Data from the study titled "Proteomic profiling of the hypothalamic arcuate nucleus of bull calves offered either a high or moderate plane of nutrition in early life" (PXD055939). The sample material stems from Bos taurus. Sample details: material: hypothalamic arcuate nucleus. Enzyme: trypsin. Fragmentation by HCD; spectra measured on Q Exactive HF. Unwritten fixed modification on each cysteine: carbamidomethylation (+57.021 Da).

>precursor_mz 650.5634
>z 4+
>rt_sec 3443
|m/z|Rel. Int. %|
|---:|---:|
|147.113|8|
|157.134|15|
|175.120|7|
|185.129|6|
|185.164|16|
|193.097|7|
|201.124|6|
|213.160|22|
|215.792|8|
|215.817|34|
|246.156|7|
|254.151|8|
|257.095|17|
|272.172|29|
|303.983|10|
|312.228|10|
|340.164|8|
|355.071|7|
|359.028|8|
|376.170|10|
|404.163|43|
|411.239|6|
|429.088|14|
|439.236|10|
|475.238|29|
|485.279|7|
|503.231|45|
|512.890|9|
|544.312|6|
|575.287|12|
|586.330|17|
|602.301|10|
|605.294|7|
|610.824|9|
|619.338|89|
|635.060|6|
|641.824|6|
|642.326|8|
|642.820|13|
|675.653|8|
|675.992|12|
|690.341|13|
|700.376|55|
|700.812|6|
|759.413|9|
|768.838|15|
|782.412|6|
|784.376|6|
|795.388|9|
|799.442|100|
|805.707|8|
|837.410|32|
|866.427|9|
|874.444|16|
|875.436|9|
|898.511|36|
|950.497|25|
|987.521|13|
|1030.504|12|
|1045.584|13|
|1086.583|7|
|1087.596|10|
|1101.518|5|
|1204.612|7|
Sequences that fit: {"AIM(ox)KDPDDHTVCHLLFANQTEK": "90%"}
Protein: NADH-cytochrome b5 reductase 3 (CYB5R3, P07514) | Position in protein: 193-214 | Protein's organism: Bos taurus
Ion assignments:
y(1)+ +K 147.113
y(6)+ 690.341
y(7)+ +F 837.410
y(8)+ +L 950.497
y(17)+++ 675.653
y(20)+++ +M(ox)KD 805.707
b(2)+ +AI 185.129
b(5)+ +M(ox)KD 575.287
b(13)++ 768.838
b(13)+++ 512.890
a(2)+ 157.134
y(17)+++ isotope 675.992